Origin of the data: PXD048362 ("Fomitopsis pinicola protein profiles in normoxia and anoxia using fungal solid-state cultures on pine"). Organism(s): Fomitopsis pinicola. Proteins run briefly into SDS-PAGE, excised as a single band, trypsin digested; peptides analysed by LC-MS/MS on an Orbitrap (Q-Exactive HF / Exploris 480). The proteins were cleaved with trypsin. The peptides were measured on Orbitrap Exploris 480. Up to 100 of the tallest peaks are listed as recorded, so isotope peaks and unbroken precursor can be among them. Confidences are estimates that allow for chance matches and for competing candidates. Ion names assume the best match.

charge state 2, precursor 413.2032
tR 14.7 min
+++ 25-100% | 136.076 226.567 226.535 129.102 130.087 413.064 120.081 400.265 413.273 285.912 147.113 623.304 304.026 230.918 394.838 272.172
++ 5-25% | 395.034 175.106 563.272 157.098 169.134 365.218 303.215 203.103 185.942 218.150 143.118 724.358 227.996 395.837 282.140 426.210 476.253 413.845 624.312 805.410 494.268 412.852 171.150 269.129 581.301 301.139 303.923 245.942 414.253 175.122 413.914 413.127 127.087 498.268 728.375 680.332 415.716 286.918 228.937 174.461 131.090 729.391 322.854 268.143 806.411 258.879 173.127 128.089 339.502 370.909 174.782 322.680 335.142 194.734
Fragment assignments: 129.102 -> y1-18, 130.087 -> y1-17, 120.081 -> imm. F, 147.113 -> y1, 623.304 -> y5, 175.106 -> a2, 365.218 -> y3, 203.103 -> b2, 218.150 -> y2, 724.358 -> y6, 476.253 -> y4-18, 624.312 -> y5 M+1, 131.090 -> y1-17 M+1
Rank 1: TTEEFAK, 99%
Molecular formula: C36H56N8O14
Intensity explained: 27%
Bond coverage: 5 of 6
Protein: Uncharacterized protein (FOMPIDRAFT_148537, S8DWI0)
Location: 952-958
Precursor neutral mass: 824.392 Da
Stretches of unproven order: none